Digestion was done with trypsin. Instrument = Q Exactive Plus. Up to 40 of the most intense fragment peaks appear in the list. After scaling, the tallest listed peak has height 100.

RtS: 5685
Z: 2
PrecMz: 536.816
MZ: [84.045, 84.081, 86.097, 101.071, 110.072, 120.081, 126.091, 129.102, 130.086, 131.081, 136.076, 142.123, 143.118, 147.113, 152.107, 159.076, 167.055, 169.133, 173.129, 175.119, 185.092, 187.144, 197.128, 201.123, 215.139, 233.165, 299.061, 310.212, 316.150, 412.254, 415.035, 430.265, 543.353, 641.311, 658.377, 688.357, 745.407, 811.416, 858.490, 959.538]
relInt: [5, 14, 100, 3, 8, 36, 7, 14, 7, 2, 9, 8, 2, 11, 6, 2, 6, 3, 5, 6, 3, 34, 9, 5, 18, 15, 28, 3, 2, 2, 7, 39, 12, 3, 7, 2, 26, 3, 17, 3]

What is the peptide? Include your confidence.
1. LTISDIPSVK | secure, 99%

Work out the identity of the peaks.
84.081 immonium K-NH3 | 86.097 immonium L/I | 129.102 y1-H2O+ | 130.086 y1-NH3+ | 147.113 y1+ | 173.129 internal-IS-CO | 185.092 internal-PS | 187.144 a2+ | 197.128 b2-H2O+ | 201.123 internal-IS | 215.139 b2+ | 310.212 b3-H2O+ | 316.150 internal-ISD | 412.254 y4-H2O+ | 430.265 y4+ | 543.353 y5+ | 658.377 y6+ | 745.407 y7+ | 858.490 y8+ | 959.538 y9+

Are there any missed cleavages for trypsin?
Missed cleavages: none.